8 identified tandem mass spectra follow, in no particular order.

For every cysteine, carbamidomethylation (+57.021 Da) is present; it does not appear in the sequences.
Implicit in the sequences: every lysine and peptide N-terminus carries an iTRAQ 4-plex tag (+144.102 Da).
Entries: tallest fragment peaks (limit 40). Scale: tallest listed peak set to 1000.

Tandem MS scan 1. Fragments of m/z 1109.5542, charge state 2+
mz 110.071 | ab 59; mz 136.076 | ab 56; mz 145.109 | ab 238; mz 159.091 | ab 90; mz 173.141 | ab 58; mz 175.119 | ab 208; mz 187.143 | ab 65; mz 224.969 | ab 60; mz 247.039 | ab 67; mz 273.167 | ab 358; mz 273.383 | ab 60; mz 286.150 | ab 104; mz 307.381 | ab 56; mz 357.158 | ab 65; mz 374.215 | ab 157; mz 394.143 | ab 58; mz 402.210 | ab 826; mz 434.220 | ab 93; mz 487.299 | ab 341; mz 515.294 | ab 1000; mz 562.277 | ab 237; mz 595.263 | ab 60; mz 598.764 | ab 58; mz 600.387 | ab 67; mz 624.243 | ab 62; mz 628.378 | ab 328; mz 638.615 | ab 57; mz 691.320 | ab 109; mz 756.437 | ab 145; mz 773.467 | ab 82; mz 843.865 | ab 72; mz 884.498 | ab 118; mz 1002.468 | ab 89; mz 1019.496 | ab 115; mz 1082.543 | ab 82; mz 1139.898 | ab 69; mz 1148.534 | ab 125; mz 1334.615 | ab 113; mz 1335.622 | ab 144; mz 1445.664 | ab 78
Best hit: QELIQQWENTIEQMQR
Match probability: 99%
Calculated mass: 2217.0970 Da
Annotated peaks:
mz 110.071 | ab 59 | ann unassigned; mz 136.076 | ab 56 | ann unassigned; mz 145.109 | ab 238 | ann cleaved tag; mz 159.091 | ab 90 | ann imm W; mz 173.141 | ab 58 | ann unassigned; mz 175.119 | ab 208 | ann y1; mz 187.143 | ab 65 | ann unassigned; mz 224.969 | ab 60 | ann unassigned; mz 247.039 | ab 67 | ann unassigned; mz 273.167 | ab 358 | ann b1; mz 273.383 | ab 60 | ann unassigned; mz 286.150 | ab 104 | ann y2-NH3; mz 307.381 | ab 56 | ann unassigned; mz 357.158 | ab 65 | ann unassigned; mz 374.215 | ab 157 | ann a2; mz 394.143 | ab 58 | ann unassigned; mz 402.210 | ab 826 | ann b2; mz 434.220 | ab 93 | ann y3; mz 487.299 | ab 341 | ann a3; mz 515.294 | ab 1000 | ann b3; mz 562.277 | ab 237 | ann y4; mz 595.263 | ab 60 | ann unassigned; mz 598.764 | ab 58 | ann unassigned; mz 600.387 | ab 67 | ann a4; mz 624.243 | ab 62 | ann unassigned; mz 628.378 | ab 328 | ann b4; mz 638.615 | ab 57 | ann unassigned; mz 691.320 | ab 109 | ann y5; mz 756.437 | ab 145 | ann b5; mz 773.467 | ab 82 | ann unassigned; mz 843.865 | ab 72 | ann unassigned; mz 884.498 | ab 118 | ann b6; mz 1002.468 | ab 89 | ann y8-NH3; mz 1019.496 | ab 115 | ann y8; mz 1082.543 | ab 82 | ann unassigned; mz 1139.898 | ab 69 | ann unassigned; mz 1148.534 | ab 125 | ann y9; mz 1334.615 | ab 113 | ann y10; mz 1335.622 | ab 144 | ann y10 iso1; mz 1445.664 | ab 78 | ann unassigned

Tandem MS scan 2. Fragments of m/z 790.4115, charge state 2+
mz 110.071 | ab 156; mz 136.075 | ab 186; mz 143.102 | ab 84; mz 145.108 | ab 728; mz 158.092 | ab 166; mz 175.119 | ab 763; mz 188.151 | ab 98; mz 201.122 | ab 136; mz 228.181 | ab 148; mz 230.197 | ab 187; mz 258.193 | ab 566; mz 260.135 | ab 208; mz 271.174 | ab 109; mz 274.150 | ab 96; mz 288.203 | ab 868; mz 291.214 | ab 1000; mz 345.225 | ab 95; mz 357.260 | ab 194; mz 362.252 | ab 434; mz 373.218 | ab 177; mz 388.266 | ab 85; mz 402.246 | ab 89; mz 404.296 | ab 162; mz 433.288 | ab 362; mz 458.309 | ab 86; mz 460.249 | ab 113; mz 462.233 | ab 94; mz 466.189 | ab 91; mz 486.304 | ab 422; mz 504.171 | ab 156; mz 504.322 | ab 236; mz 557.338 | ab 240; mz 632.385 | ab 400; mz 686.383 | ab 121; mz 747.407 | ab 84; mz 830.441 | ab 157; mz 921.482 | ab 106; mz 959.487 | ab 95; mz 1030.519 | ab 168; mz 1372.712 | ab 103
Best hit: LVEAEM[Oxidation]DGAAAAK
Match probability: 99%
Calculated mass: 1578.8167 Da
Annotated peaks:
mz 110.071 | ab 156 | ann unassigned; mz 136.075 | ab 186 | ann unassigned; mz 143.102 | ab 84 | ann unassigned; mz 145.108 | ab 728 | ann cleaved tag; mz 158.092 | ab 166 | ann unassigned; mz 175.119 | ab 763 | ann unassigned; mz 188.151 | ab 98 | ann unassigned; mz 201.122 | ab 136 | ann unassigned; mz 228.181 | ab 148 | ann unassigned; mz 230.197 | ab 187 | ann a1; mz 258.193 | ab 566 | ann b1; mz 260.135 | ab 208 | ann unassigned; mz 271.174 | ab 109 | ann unassigned; mz 274.150 | ab 96 | ann unassigned; mz 288.203 | ab 868 | ann unassigned; mz 291.214 | ab 1000 | ann y1; mz 345.225 | ab 95 | ann y2-NH3; mz 357.260 | ab 194 | ann b2; mz 362.252 | ab 434 | ann y2; mz 373.218 | ab 177 | ann unassigned; mz 388.266 | ab 85 | ann unassigned; mz 402.246 | ab 89 | ann unassigned; mz 404.296 | ab 162 | ann unassigned; mz 433.288 | ab 362 | ann y3; mz 458.309 | ab 86 | ann a3; mz 460.249 | ab 113 | ann unassigned; mz 462.233 | ab 94 | ann unassigned; mz 466.189 | ab 91 | ann unassigned; mz 486.304 | ab 422 | ann b3; mz 504.171 | ab 156 | ann unassigned; mz 504.322 | ab 236 | ann y4; mz 557.338 | ab 240 | ann b4; mz 632.385 | ab 400 | ann y6; mz 686.383 | ab 121 | ann b5; mz 747.407 | ab 84 | ann y7; mz 830.441 | ab 157 | ann y8-CH4SO; mz 921.482 | ab 106 | ann unassigned; mz 959.487 | ab 95 | ann y9-CH4SO; mz 1030.519 | ab 168 | ann y10-CH4SO; mz 1372.712 | ab 103 | ann unassigned

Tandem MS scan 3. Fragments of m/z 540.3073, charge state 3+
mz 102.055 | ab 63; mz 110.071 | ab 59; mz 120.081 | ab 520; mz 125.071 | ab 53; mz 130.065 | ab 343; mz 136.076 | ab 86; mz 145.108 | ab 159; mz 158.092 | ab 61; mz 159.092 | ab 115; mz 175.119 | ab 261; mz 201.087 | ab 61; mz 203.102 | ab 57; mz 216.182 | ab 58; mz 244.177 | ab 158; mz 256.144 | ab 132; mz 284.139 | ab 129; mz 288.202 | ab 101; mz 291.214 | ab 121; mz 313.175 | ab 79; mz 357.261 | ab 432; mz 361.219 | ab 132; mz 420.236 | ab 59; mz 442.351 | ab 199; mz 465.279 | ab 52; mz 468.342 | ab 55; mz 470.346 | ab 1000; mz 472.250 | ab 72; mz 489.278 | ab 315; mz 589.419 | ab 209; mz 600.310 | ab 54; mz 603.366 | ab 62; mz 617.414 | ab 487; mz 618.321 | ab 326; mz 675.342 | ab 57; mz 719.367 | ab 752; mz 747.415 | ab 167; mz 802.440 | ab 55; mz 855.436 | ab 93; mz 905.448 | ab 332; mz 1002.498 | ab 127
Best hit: VLLFPWTEQSVR
Match probability: 99%
Calculated mass: 1617.9001 Da
Annotated peaks:
mz 102.055 | ab 63 | ann imm E; mz 110.071 | ab 59 | ann unassigned; mz 120.081 | ab 520 | ann imm F; mz 125.071 | ab 53 | ann unassigned; mz 130.065 | ab 343 | ann unassigned; mz 136.076 | ab 86 | ann unassigned; mz 145.108 | ab 159 | ann cleaved tag; mz 158.092 | ab 61 | ann y1-NH3; mz 159.092 | ab 115 | ann imm W; mz 175.119 | ab 261 | ann y1; mz 201.087 | ab 61 | ann unassigned; mz 203.102 | ab 57 | ann unassigned; mz 216.182 | ab 58 | ann a1; mz 244.177 | ab 158 | ann b1; mz 256.144 | ab 132 | ann internal-PW-CO; mz 284.139 | ab 129 | ann internal-PW; mz 288.202 | ab 101 | ann unassigned; mz 291.214 | ab 121 | ann unassigned; mz 313.175 | ab 79 | ann unassigned; mz 357.261 | ab 432 | ann b2; mz 361.219 | ab 132 | ann y3; mz 420.236 | ab 59 | ann unassigned; mz 442.351 | ab 199 | ann a3; mz 465.279 | ab 52 | ann unassigned; mz 468.342 | ab 55 | ann unassigned; mz 470.346 | ab 1000 | ann b3; mz 472.250 | ab 72 | ann y4-NH3; mz 489.278 | ab 315 | ann y4; mz 589.419 | ab 209 | ann a4; mz 600.310 | ab 54 | ann y5-H2O; mz 603.366 | ab 62 | ann unassigned; mz 617.414 | ab 487 | ann b4; mz 618.321 | ab 326 | ann y5; mz 675.342 | ab 57 | ann unassigned; mz 719.367 | ab 752 | ann y6; mz 747.415 | ab 167 | ann unassigned; mz 802.440 | ab 55 | ann unassigned; mz 855.436 | ab 93 | ann unassigned; mz 905.448 | ab 332 | ann y7; mz 1002.498 | ab 127 | ann y8

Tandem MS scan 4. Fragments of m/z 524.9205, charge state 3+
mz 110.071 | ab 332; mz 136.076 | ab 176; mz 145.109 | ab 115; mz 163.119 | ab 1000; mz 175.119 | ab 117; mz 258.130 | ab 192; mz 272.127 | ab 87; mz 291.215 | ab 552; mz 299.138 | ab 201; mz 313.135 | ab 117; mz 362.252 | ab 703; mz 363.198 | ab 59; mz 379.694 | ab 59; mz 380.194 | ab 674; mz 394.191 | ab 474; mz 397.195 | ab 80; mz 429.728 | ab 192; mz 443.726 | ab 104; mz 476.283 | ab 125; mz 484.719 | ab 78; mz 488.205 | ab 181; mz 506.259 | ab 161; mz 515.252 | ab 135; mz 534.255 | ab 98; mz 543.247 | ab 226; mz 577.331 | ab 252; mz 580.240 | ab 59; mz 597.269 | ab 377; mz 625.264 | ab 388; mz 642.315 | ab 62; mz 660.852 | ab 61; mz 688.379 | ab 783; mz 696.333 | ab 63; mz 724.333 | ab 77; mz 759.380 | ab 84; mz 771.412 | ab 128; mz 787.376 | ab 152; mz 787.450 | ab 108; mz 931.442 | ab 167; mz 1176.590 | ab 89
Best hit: TCHVCGHTLSTR
Match probability: 99%
Calculated mass: 1571.7419 Da
Annotated peaks:
mz 110.071 | ab 332 | ann imm H; mz 136.076 | ab 176 | ann unassigned; mz 145.109 | ab 115 | ann cleaved tag; mz 163.119 | ab 1000 | ann unassigned; mz 175.119 | ab 117 | ann y1; mz 258.130 | ab 192 | ann unassigned; mz 272.127 | ab 87 | ann b3^2+; mz 291.215 | ab 552 | ann unassigned; mz 299.138 | ab 201 | ann unassigned; mz 313.135 | ab 117 | ann unassigned; mz 362.252 | ab 703 | ann unassigned; mz 363.198 | ab 59 | ann y3; mz 379.694 | ab 59 | ann unassigned; mz 380.194 | ab 674 | ann unassigned; mz 394.191 | ab 474 | ann unassigned; mz 397.195 | ab 80 | ann unassigned; mz 429.728 | ab 192 | ann unassigned; mz 443.726 | ab 104 | ann unassigned; mz 476.283 | ab 125 | ann y4; mz 484.719 | ab 78 | ann unassigned; mz 488.205 | ab 181 | ann unassigned; mz 506.259 | ab 161 | ann unassigned; mz 515.252 | ab 135 | ann a3; mz 534.255 | ab 98 | ann unassigned; mz 543.247 | ab 226 | ann b3; mz 577.331 | ab 252 | ann y5; mz 580.240 | ab 59 | ann unassigned; mz 597.269 | ab 377 | ann unassigned; mz 625.264 | ab 388 | ann unassigned; mz 642.315 | ab 62 | ann b4; mz 660.852 | ab 61 | ann unassigned; mz 688.379 | ab 783 | ann unassigned; mz 696.333 | ab 63 | ann unassigned; mz 724.333 | ab 77 | ann unassigned; mz 759.380 | ab 84 | ann unassigned; mz 771.412 | ab 128 | ann y7; mz 787.376 | ab 152 | ann unassigned; mz 787.450 | ab 108 | ann unassigned; mz 931.442 | ab 167 | ann y8; mz 1176.590 | ab 89 | ann unassigned

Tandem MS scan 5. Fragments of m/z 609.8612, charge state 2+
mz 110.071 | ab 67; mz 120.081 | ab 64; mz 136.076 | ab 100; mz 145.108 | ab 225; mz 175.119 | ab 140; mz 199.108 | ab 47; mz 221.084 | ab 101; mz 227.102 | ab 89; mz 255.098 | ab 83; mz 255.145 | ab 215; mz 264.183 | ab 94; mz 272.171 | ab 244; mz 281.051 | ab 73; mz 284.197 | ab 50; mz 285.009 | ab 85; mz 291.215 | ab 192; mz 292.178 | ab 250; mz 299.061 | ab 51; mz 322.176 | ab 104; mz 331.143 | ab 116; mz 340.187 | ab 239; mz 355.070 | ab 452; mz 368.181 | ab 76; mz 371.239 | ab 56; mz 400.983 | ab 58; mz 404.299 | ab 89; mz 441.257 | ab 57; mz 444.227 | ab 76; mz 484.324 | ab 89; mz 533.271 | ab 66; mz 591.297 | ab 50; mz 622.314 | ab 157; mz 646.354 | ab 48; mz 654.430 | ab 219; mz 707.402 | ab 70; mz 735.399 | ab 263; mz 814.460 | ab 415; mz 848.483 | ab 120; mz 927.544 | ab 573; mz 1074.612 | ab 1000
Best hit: FLCGLLVPR
Match probability: 99%
Calculated mass: 1217.7076 Da
Annotated peaks:
mz 110.071 | ab 67 | ann unassigned; mz 120.081 | ab 64 | ann imm F; mz 136.076 | ab 100 | ann unassigned; mz 145.108 | ab 225 | ann cleaved tag; mz 175.119 | ab 140 | ann y1; mz 199.108 | ab 47 | ann unassigned; mz 221.084 | ab 101 | ann unassigned; mz 227.102 | ab 89 | ann unassigned; mz 255.098 | ab 83 | ann unassigned; mz 255.145 | ab 215 | ann y2-NH3; mz 264.183 | ab 94 | ann a1; mz 272.171 | ab 244 | ann y2; mz 281.051 | ab 73 | ann unassigned; mz 284.197 | ab 50 | ann internal-GLL; mz 285.009 | ab 85 | ann unassigned; mz 291.215 | ab 192 | ann unassigned; mz 292.178 | ab 250 | ann b1; mz 299.061 | ab 51 | ann unassigned; mz 322.176 | ab 104 | ann unassigned; mz 331.143 | ab 116 | ann internal-LCG; mz 340.187 | ab 239 | ann unassigned; mz 355.070 | ab 452 | ann unassigned; mz 368.181 | ab 76 | ann unassigned; mz 371.239 | ab 56 | ann y3; mz 400.983 | ab 58 | ann unassigned; mz 404.299 | ab 89 | ann unassigned; mz 441.257 | ab 57 | ann unassigned; mz 444.227 | ab 76 | ann internal-LCGL; mz 484.324 | ab 89 | ann y4; mz 533.271 | ab 66 | ann unassigned; mz 591.297 | ab 50 | ann unassigned; mz 622.314 | ab 157 | ann b4; mz 646.354 | ab 48 | ann unassigned; mz 654.430 | ab 219 | ann y6; mz 707.402 | ab 70 | ann a5; mz 735.399 | ab 263 | ann b5; mz 814.460 | ab 415 | ann y7; mz 848.483 | ab 120 | ann b6; mz 927.544 | ab 573 | ann y8; mz 1074.612 | ab 1000 | ann unassigned

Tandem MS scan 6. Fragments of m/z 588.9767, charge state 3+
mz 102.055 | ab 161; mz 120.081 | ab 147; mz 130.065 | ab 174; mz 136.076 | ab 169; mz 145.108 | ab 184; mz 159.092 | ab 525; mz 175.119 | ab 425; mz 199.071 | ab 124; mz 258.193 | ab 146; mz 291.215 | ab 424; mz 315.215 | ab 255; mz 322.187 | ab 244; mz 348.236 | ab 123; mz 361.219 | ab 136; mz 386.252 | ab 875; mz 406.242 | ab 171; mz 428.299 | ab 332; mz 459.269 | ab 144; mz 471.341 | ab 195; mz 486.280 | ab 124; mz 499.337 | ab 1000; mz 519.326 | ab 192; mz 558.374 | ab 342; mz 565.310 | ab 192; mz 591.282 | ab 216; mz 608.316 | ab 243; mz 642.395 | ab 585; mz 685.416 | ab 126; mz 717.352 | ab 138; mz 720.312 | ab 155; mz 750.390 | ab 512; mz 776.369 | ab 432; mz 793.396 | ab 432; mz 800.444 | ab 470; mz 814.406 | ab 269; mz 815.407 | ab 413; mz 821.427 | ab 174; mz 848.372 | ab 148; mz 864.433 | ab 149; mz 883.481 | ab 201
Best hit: LQIWDTAGEERFR
Match probability: 99%
Calculated mass: 1763.9077 Da
Annotated peaks:
mz 102.055 | ab 161 | ann imm E; mz 120.081 | ab 147 | ann imm F; mz 130.065 | ab 174 | ann unassigned; mz 136.076 | ab 169 | ann unassigned; mz 145.108 | ab 184 | ann cleaved tag; mz 159.092 | ab 525 | ann imm W; mz 175.119 | ab 425 | ann y1; mz 199.071 | ab 124 | ann unassigned; mz 258.193 | ab 146 | ann b1; mz 291.215 | ab 424 | ann unassigned; mz 315.215 | ab 255 | ann unassigned; mz 322.187 | ab 244 | ann y2; mz 348.236 | ab 123 | ann unassigned; mz 361.219 | ab 136 | ann unassigned; mz 386.252 | ab 875 | ann b2; mz 406.242 | ab 171 | ann unassigned; mz 428.299 | ab 332 | ann unassigned; mz 459.269 | ab 144 | ann unassigned; mz 471.341 | ab 195 | ann a3; mz 486.280 | ab 124 | ann unassigned; mz 499.337 | ab 1000 | ann b3; mz 519.326 | ab 192 | ann unassigned; mz 558.374 | ab 342 | ann unassigned; mz 565.310 | ab 192 | ann unassigned; mz 591.282 | ab 216 | ann unassigned; mz 608.316 | ab 243 | ann unassigned; mz 642.395 | ab 585 | ann unassigned; mz 685.416 | ab 126 | ann b4; mz 717.352 | ab 138 | ann unassigned; mz 720.312 | ab 155 | ann unassigned; mz 750.390 | ab 512 | ann unassigned; mz 776.369 | ab 432 | ann y6-NH3; mz 793.396 | ab 432 | ann y6; mz 800.444 | ab 470 | ann b5; mz 814.406 | ab 269 | ann unassigned; mz 815.407 | ab 413 | ann unassigned; mz 821.427 | ab 174 | ann unassigned; mz 848.372 | ab 148 | ann unassigned; mz 864.433 | ab 149 | ann y7; mz 883.481 | ab 201 | ann b6-H2O

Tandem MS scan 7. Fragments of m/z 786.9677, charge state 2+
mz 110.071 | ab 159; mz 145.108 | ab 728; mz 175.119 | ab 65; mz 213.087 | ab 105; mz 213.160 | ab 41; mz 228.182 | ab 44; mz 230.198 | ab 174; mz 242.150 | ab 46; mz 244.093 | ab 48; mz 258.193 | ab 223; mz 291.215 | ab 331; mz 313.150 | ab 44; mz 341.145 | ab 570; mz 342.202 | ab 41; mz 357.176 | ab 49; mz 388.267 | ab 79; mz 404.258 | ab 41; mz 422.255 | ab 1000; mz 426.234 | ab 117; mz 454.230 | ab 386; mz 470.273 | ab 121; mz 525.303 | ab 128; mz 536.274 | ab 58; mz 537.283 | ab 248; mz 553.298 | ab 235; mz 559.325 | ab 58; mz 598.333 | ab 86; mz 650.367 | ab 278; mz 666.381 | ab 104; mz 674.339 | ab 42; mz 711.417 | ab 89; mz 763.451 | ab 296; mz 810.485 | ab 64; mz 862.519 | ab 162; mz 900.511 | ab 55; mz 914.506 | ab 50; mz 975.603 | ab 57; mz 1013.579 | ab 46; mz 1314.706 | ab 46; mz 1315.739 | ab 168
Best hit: IPDQLVILDMK
Match probability: 99%
Calculated mass: 1571.9200 Da
Annotated peaks:
mz 110.071 | ab 159 | ann unassigned; mz 145.108 | ab 728 | ann cleaved tag; mz 175.119 | ab 65 | ann unassigned; mz 213.087 | ab 105 | ann internal-PD; mz 213.160 | ab 41 | ann internal-LV; mz 228.182 | ab 44 | ann unassigned; mz 230.198 | ab 174 | ann a1; mz 242.150 | ab 46 | ann internal-QL; mz 244.093 | ab 48 | ann internal-DQ; mz 258.193 | ab 223 | ann b1; mz 291.215 | ab 331 | ann y1; mz 313.150 | ab 44 | ann unassigned; mz 341.145 | ab 570 | ann internal-PDQ; mz 342.202 | ab 41 | ann internal-ILD; mz 357.176 | ab 49 | ann internal-DQL; mz 388.267 | ab 79 | ann unassigned; mz 404.258 | ab 41 | ann unassigned; mz 422.255 | ab 1000 | ann y2; mz 426.234 | ab 117 | ann unassigned; mz 454.230 | ab 386 | ann internal-PDQL; mz 470.273 | ab 121 | ann b3; mz 525.303 | ab 128 | ann unassigned; mz 536.274 | ab 58 | ann unassigned; mz 537.283 | ab 248 | ann y3; mz 553.298 | ab 235 | ann internal-PDQLV; mz 559.325 | ab 58 | ann unassigned; mz 598.333 | ab 86 | ann b4; mz 650.367 | ab 278 | ann y4; mz 666.381 | ab 104 | ann internal-PDQLVI; mz 674.339 | ab 42 | ann unassigned; mz 711.417 | ab 89 | ann b5; mz 763.451 | ab 296 | ann y5; mz 810.485 | ab 64 | ann b6; mz 862.519 | ab 162 | ann y6; mz 900.511 | ab 55 | ann unassigned; mz 914.506 | ab 50 | ann unassigned; mz 975.603 | ab 57 | ann y7; mz 1013.579 | ab 46 | ann unassigned; mz 1314.706 | ab 46 | ann unassigned; mz 1315.739 | ab 168 | ann y10

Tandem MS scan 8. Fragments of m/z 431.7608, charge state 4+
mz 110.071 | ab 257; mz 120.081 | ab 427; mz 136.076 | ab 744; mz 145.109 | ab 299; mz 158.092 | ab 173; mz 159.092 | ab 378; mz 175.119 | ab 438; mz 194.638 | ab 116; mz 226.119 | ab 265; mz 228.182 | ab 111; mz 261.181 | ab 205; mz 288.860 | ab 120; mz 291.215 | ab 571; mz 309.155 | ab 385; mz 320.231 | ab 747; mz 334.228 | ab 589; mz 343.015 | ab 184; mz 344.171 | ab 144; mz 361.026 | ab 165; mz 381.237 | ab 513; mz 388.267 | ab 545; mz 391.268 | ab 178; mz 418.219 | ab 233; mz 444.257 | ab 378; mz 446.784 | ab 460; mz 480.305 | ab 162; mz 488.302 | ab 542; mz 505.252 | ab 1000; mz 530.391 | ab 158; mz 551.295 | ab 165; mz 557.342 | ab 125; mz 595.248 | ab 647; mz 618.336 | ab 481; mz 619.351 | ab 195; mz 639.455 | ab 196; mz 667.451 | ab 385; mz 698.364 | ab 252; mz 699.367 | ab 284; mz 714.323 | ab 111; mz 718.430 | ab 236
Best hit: KIHPQTIISGWR
Match probability: 99%
Calculated mass: 1723.0137 Da
Annotated peaks:
mz 110.071 | ab 257 | ann imm H; mz 120.081 | ab 427 | ann unassigned; mz 136.076 | ab 744 | ann unassigned; mz 145.109 | ab 299 | ann cleaved tag; mz 158.092 | ab 173 | ann y1-NH3; mz 159.092 | ab 378 | ann imm W; mz 175.119 | ab 438 | ann y1; mz 194.638 | ab 116 | ann unassigned; mz 226.119 | ab 265 | ann internal-PQ; mz 228.182 | ab 111 | ann unassigned; mz 261.181 | ab 205 | ann unassigned; mz 288.860 | ab 120 | ann unassigned; mz 291.215 | ab 571 | ann unassigned; mz 309.155 | ab 385 | ann unassigned; mz 320.231 | ab 747 | ann unassigned; mz 334.228 | ab 589 | ann b3^2+; mz 343.015 | ab 184 | ann unassigned; mz 344.171 | ab 144 | ann y2-NH3; mz 361.026 | ab 165 | ann unassigned; mz 381.237 | ab 513 | ann unassigned; mz 388.267 | ab 545 | ann unassigned; mz 391.268 | ab 178 | ann unassigned; mz 418.219 | ab 233 | ann y3; mz 444.257 | ab 378 | ann unassigned; mz 446.784 | ab 460 | ann b5^2+; mz 480.305 | ab 162 | ann unassigned; mz 488.302 | ab 542 | ann b6-H2O^2+; mz 505.252 | ab 1000 | ann y4; mz 530.391 | ab 158 | ann b2; mz 551.295 | ab 165 | ann unassigned; mz 557.342 | ab 125 | ann unassigned; mz 595.248 | ab 647 | ann unassigned; mz 618.336 | ab 481 | ann y5; mz 619.351 | ab 195 | ann unassigned; mz 639.455 | ab 196 | ann a3; mz 667.451 | ab 385 | ann b3; mz 698.364 | ab 252 | ann unassigned; mz 699.367 | ab 284 | ann unassigned; mz 714.323 | ab 111 | ann unassigned; mz 718.430 | ab 236 | ann unassigned

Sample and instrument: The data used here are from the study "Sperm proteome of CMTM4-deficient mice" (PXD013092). The sample is from Mus musculus. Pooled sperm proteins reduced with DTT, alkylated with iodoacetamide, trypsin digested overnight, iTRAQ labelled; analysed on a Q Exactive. The digestion used trypsin. Mass spectrometer: Q Exactive.